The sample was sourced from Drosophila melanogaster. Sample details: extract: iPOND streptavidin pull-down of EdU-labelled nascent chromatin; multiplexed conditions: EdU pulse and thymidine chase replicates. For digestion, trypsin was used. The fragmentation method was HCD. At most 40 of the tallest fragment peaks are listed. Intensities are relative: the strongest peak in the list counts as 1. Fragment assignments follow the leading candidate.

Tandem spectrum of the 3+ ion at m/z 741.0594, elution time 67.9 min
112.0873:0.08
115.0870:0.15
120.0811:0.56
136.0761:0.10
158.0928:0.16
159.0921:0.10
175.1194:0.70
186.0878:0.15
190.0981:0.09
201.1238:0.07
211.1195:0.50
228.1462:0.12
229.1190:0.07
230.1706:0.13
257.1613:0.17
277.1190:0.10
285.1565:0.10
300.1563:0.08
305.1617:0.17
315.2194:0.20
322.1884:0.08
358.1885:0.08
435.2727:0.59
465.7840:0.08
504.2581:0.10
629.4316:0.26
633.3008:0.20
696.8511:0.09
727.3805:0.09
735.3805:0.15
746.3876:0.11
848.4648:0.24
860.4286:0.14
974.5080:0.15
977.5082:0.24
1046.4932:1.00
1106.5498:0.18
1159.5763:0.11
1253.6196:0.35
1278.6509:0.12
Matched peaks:
* 175.1194 = y1+ +R
* 629.4316 = y3+ +PK[+229.1629]
* 315.2194 = y3++
* 465.7840 = y6++ +VSD
* 727.3805 = y11++
* 186.0878 = b3+ +AGG
* 285.1565 = b4+ +V
* 158.0928 = a3+
* 257.1613 = a4+
* 735.3805 = prec-NH3+++
* 300.1563 = int(VEA)
* 112.0873 = Imm-R-NH3
* 136.0761 = Imm-Y
* 230.1706 = cleaved tag
Possible sequences:
  AGGVVEAAISYTGDVSDPK[+229.1629]R | medium, 70%